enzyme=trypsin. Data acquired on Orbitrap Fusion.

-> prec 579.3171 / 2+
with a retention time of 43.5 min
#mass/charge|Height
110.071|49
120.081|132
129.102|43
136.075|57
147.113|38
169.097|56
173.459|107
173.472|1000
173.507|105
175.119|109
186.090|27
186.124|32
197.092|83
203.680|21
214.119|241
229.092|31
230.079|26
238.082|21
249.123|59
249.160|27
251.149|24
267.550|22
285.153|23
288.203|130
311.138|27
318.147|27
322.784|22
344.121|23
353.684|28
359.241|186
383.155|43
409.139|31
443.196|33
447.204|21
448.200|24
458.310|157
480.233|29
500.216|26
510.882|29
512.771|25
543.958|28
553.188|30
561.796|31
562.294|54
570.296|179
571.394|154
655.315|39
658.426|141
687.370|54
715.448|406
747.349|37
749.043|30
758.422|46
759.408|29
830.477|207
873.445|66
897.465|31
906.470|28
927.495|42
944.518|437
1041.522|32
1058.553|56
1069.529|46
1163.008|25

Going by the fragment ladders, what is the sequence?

The 2+ precursor at m/z 579.3171 corresponds to a neutral mass of 1156.620 Da.

From the C-terminus, the y series, with water plus one proton (19.018) as its origin:
y1 175.119: +156.101 = R
y2 288.203: +113.084 = L/I
y3 359.241: +71.038 = A
y4 458.310: +99.069 = V
y5 571.394: +113.084 = L/I
y6 658.426: +87.032 = S
y7 715.448: +57.022 = G
y8 830.477: +115.029 = D
y9 944.518: +114.041 = N
y10 1058.553: +114.035 = N
Gap from the last y ion to MH+: 99.07 = V

Beginning at a proton (1.007), read the b ions from the N-terminus:
b2 214.119: +213.112 = a gap that may be G + R, or N + V (this step gives no order)
b4 443.196: +229.077 = a gap that may be D + N (this step gives no order)
b5 500.216: +57.020 = G

The peptide matched here is VNNDGSLVALR; its mass is calculated as 1156.620 Da. Caveat: nothing in these steps tells L from I.

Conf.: confident
Assigned peaks:
- y1, 175.119
- a2, 186.124
- b2-NH3, 197.092
- b2, 214.119
- internal NN, 229.092
- internal ND, 230.079
- y2, 288.203
- b3-NH3, 311.138
- internal NND, 344.121
- y3, 359.241
- b4, 443.196
- y4, 458.310
- b5, 500.216
- y5, 571.394
- y6, 658.426
- y7, 715.448
- y8, 830.477
- y9-NH3, 927.495
- y9, 944.518
- y10-NH3, 1041.522
- y10, 1058.553